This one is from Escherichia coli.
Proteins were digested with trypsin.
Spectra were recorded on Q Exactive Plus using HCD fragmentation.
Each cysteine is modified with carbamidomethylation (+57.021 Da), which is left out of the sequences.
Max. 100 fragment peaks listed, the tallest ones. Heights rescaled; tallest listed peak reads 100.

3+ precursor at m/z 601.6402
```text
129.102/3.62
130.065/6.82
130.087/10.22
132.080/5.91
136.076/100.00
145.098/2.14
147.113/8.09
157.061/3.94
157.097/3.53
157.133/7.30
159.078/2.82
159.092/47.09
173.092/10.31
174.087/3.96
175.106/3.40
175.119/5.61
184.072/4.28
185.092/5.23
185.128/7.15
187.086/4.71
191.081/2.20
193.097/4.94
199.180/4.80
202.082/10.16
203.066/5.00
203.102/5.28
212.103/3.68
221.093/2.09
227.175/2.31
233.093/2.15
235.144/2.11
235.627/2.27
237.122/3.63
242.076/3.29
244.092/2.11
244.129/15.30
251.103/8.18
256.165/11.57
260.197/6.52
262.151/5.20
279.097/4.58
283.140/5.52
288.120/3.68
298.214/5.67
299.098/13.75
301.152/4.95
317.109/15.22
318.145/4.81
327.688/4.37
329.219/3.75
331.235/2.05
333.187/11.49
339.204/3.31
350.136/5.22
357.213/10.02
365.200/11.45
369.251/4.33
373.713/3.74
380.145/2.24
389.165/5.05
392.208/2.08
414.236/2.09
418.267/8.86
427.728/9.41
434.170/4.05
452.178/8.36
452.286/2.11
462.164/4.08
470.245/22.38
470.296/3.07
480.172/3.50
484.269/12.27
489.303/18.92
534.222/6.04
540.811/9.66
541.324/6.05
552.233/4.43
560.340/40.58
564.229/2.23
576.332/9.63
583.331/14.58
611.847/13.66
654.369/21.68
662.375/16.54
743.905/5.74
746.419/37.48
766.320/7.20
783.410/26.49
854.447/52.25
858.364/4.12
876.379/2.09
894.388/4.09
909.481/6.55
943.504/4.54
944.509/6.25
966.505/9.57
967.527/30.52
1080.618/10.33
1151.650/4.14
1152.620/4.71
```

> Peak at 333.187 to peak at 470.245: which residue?
The match is histidine (H): gap 137.058, residue mass 137.059.

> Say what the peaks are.
136.076 [immonium Y], 854.447 [y8], 967.527 [y9], 783.410 [y7], 470.245 [y4], 654.369 [y6], 662.375 [y13++], 244.129 [TAA internal], 317.109 [b4], 583.331 [y5], 299.098 [b4-H2O], 611.847 [y12++], 484.269 [y9++], 256.165 [AAL internal], 333.187 [y3], 1080.618 [y10], 173.092 [TA internal], 202.082 [b3], 357.213 [TAAL internal], 540.811 [y10++], 576.332 [y11++], 427.728 [y8++], 452.178 [a5], 251.103 [DY-CO internal], 157.133 [AL-CO internal], 185.128 [AL internal], 743.905 [y14++], 298.214 [ALL internal], 175.119 [y1], 262.151 [y2], 203.066 [SD internal], 199.180 [LL-CO internal], 279.097 [DY internal], 327.688 [y6++], 369.251 [AALL internal], 184.072 [b3-H2O], 1151.650 [y11], 462.164 [b5-H2O], 174.087 [a3], 480.172 [b5], 227.175 [LL internal], 235.627 [y4++], 380.145 [DYT internal], 145.098 [TA-CO internal], 392.208 [y7++]

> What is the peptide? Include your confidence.
* GGSDYTAALLAEALHASR	confident, 99%

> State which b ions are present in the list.
b3, b4 and b5.

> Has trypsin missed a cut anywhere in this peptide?
Missed sites: 0.

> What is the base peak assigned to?
m/z 136.076 is immonium Y: the immonium ion of tyrosine.